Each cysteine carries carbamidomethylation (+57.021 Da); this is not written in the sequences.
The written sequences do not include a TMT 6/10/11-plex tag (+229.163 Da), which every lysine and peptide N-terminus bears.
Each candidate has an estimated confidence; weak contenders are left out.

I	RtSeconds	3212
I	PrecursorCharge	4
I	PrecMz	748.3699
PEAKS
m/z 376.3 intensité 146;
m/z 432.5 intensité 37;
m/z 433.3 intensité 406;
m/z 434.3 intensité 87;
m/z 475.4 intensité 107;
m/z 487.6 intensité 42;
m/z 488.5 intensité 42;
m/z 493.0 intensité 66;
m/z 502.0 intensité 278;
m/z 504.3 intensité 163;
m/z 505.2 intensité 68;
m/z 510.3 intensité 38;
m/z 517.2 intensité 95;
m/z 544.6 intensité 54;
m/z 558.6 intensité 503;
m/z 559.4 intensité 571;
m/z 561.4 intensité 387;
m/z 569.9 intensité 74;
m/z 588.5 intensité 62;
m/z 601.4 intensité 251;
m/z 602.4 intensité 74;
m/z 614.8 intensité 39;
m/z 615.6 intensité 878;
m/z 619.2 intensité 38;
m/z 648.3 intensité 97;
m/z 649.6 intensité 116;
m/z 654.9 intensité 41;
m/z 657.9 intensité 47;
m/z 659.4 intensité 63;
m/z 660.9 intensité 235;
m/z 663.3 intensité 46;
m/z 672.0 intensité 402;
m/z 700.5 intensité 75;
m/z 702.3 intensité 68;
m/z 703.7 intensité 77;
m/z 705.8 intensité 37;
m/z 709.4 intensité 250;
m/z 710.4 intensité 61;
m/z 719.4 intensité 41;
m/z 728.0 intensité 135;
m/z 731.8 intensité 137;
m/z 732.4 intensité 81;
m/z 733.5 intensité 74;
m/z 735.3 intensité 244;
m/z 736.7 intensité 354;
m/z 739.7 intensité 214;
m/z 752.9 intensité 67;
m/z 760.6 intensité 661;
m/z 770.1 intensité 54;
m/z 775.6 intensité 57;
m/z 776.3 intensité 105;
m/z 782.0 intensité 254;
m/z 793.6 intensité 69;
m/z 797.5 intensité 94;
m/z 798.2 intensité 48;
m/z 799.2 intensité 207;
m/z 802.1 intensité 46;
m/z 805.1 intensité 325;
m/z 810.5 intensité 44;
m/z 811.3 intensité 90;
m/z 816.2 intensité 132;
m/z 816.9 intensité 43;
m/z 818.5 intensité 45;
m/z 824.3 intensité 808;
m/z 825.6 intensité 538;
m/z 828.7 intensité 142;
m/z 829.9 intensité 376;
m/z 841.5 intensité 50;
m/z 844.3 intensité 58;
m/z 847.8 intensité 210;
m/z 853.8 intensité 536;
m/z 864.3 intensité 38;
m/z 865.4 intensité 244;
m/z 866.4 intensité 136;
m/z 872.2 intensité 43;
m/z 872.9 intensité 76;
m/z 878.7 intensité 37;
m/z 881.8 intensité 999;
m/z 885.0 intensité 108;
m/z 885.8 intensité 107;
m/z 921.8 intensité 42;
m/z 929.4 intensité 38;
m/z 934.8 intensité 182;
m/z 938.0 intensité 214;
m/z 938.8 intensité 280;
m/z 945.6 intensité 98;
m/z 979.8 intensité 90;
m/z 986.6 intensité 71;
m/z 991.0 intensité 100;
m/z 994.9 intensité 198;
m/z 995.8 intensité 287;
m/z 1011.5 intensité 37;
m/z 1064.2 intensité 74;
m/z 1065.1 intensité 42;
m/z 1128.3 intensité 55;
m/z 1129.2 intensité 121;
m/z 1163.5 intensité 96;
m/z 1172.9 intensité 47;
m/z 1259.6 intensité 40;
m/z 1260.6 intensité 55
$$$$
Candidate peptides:
* EIETYHNLLEGGQEDFESSGAGK and a sodium ion in place of a proton (+21.982 Da), position not fixed by the fragments	0.90
Protein match: Keratin, type I cytoskeletal 9 (KRT9, P35527) | Protein positions: 450-472 | Precursor neutral mass: 2989.450 Da
Fragment ions:
376.3: y1
433.3: y2
504.3: y3
561.4: y4
648.3: y5
735.3: y6
1011.5: y8
731.8: y12(2+)
760.6: y13(2+)
881.8: y15(2+)
938.0: y16(2+)
994.9: y17(2+)
709.4: y18(3+)
797.5: y20(3+)
601.4: b3
702.3: b4
865.4: b5
502.0: b6(2+)
558.6: b7(2+)
615.6: b8(2+)
672.0: b9(2+)
736.7: b10(2+)
793.6: b12(2+)
991.0: b15(2+)
1259.6: y10-H2O
434.3: y2 iso1
505.2: y3 iso1
602.4: b3 iso1
866.4: b5 iso1

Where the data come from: Taxonomy: Homo sapiens. Doxycycline-induced AT1R-APEX cells, biotin-phenol/H2O2 labeling, TCA precipitation, streptavidin enrichment, LysC/trypsin on-bead digestion, SL-TMT labeling and pooling, Sep-Pak C18; Orbitrap Fusion / Fusion Lumos LC-MS/MS. Sample conditions: material: cells (streptavidin-enriched proximity-labeled proteins); genotype: doxycycline-inducible AT1R-APEX overexpression; extract: biotin-streptavidin enrichment; method: TMT multiplexed labeling, Orbitrap. Protein cleavage by trypsin. Tandem mass spectra were obtained by CID. Low-resolution MS/MS; allow 0.5 m/z on fragment masses.